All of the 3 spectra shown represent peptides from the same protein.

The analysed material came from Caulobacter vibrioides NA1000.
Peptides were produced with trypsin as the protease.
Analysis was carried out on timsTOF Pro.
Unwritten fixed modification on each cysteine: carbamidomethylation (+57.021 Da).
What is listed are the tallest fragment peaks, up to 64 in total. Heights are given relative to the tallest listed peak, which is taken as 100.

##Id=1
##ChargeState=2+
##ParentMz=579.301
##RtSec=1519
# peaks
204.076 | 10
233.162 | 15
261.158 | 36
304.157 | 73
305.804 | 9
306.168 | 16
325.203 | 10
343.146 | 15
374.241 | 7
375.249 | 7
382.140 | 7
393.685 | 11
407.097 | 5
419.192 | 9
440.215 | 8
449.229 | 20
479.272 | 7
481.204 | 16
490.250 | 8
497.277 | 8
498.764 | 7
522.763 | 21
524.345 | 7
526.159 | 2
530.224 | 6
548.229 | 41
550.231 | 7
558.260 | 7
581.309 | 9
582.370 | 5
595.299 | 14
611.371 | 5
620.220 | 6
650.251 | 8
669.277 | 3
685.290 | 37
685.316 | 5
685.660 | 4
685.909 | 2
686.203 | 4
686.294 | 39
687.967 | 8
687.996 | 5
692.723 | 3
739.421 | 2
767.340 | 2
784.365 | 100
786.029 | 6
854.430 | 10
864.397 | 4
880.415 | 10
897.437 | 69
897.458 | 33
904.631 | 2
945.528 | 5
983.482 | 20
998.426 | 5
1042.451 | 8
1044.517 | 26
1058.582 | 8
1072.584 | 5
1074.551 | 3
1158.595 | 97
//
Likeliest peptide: IFLVHEDER - very high, 99%
Interpreted peaks: 304.16 -> y2 | 419.19 -> y3 | 548.23 -> y4 | 685.29 -> y5 | 343.15 -> y5^2 | 784.37 -> y6 | 897.44 -> y7 | 449.23 -> y7^2 | 1044.52 -> y8 | 522.76 -> y8^2 | 261.16 -> b2 | 374.24 -> b3 | 739.42 -> b6 | 854.43 -> b7 | 983.48 -> b8 | 530.22 -> y4-18 | 767.34 -> y6-17 | 880.42 -> y7-17 | 440.22 -> y7-18^2 | 233.16 -> a2 | 481.20 -> int VHED

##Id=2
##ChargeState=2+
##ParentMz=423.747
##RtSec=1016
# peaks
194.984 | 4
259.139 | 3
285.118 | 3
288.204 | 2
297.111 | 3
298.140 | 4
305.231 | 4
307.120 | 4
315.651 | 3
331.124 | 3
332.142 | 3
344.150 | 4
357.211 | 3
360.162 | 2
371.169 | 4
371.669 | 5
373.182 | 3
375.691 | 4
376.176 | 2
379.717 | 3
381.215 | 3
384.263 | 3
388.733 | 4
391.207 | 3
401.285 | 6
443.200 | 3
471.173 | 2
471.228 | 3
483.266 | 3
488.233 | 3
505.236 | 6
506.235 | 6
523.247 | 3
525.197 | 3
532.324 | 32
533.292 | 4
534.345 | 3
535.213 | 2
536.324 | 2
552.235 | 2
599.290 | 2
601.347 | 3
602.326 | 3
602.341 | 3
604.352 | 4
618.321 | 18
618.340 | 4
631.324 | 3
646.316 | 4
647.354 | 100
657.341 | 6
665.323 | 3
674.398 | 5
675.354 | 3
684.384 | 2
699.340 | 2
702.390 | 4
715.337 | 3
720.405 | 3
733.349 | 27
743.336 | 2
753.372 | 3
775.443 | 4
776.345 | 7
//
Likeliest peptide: AKDMLIR - very high, 99%
Interpreted peaks: 288.20 -> y2 | 401.29 -> y3 | 532.32 -> y4 | 647.35 -> y5 | 775.44 -> y6 | 384.26 -> y3-17 | 379.72 -> y6-17^2 | 298.14 -> b3-17

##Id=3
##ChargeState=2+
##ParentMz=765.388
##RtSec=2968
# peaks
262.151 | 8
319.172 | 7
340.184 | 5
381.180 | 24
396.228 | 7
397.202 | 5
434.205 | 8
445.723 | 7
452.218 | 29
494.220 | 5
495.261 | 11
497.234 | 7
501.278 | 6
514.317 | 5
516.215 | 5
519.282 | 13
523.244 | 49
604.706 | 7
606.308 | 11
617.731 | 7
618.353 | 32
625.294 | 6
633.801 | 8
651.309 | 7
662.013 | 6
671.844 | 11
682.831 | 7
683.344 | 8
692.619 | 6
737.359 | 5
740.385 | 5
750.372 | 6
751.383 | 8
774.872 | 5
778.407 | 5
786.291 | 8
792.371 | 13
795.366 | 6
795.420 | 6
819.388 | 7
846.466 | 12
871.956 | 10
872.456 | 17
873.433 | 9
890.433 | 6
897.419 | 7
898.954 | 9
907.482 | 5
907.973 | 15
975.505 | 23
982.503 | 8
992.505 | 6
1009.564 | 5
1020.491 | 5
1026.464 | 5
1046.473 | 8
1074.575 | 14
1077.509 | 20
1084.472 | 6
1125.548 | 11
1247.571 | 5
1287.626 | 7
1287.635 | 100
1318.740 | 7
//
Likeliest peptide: ELPIGEVGELWCK - very high, 99%
Interpreted peaks: 606.31 -> y4 | 792.37 -> y6 | 1020.49 -> y8 | 1077.51 -> y9 | 1287.64 -> y11 | 340.18 -> b3 | 795.42 -> b8 | 873.43 -> y7-18

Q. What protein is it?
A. 3-methylmercaptopropionyl-CoA ligase (CCNA_01382, A0A0H3C6D9).

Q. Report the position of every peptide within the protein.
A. IFLVHEDER (66-74), ELPIGEVGELWCK (423-435), AKDMLIR (479-485).

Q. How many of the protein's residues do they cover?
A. 29 of 583 amino acid residues (5%).